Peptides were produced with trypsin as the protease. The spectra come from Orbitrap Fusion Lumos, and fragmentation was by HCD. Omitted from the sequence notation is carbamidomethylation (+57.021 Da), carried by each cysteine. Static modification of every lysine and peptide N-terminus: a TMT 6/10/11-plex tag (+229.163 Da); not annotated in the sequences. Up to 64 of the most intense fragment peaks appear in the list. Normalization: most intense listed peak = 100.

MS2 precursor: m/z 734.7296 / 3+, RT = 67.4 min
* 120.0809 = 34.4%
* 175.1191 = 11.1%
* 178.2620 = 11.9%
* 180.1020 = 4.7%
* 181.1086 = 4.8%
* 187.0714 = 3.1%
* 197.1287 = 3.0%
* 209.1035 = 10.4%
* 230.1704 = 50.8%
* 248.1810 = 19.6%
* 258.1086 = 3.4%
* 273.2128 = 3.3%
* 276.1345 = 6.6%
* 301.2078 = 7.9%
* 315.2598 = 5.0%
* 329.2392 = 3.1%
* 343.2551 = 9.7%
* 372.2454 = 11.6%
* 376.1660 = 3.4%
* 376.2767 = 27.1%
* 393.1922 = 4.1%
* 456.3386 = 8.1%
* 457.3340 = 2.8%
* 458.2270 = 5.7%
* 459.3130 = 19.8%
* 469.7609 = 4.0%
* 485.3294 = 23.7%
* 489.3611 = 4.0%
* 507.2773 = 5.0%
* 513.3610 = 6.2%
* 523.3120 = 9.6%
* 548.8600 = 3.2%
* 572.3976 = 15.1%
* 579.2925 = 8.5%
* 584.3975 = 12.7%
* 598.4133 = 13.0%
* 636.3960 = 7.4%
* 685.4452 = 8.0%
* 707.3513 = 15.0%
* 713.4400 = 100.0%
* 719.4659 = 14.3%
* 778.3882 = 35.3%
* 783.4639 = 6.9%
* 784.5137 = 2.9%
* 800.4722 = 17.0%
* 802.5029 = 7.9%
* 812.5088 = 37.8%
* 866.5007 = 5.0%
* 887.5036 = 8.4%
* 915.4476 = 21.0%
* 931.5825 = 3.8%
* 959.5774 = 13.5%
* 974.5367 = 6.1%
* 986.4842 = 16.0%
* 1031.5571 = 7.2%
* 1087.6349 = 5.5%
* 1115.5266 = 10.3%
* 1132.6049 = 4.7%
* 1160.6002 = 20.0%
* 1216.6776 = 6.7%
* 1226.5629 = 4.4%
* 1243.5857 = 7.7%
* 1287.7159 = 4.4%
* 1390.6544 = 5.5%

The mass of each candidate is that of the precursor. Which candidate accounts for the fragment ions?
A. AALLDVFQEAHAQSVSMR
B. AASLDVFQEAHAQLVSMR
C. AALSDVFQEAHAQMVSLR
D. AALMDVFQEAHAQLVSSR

Best fit: A

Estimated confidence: fairly high, 90%
Marked peaks: {"b5+": 713.4400, "tag ion": 230.1704, "b6+": 812.5088, "y7+": 778.3882, "immonium F": 120.0809, "b3+": 485.3294, "y8+": 915.4476, "y9+": 986.4842, "y6+": 707.3513, "b7+": 959.5774, "b4+": 598.4133, "b2+": 372.2454, "y1+": 175.1191, "internal AH": 209.1035, "y10+": 1115.5266, "y5+": 579.2925, "a5+": 685.4452, "b1+": 301.2078, "y11+": 1243.5857, "b9+": 1216.6776, "internal FQ": 276.1345, "y8++": 458.2270, "y12+": 1390.6544, "b8+": 1087.6349, "internal AH-CO": 181.1086, "b10+": 1287.7159, "y11-NH3+": 1226.5629, "y3+": 393.1922, "a7+": 931.5825, "internal QE": 258.1086, "y3-NH3+": 376.1660, "a1+": 273.2128, "a6+": 784.5137, "a3+": 457.3340}